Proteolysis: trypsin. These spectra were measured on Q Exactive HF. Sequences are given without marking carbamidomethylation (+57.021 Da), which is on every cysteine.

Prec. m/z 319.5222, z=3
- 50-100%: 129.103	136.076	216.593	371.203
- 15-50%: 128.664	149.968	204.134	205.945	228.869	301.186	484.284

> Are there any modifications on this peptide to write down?
No, nothing to report.

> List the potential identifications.
VRDIATPGK 0.99

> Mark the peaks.
204.134 y_2
301.186 y_3
371.203 b_3
484.284 b_4
129.103 y_1-H2O

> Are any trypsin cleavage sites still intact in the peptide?
1, namely after R2.

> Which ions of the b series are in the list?
b3 and b4.

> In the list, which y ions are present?
y2 and y3.

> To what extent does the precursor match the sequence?
Referenced to the computed m/z of 319.5223, the error is -0.3 ppm.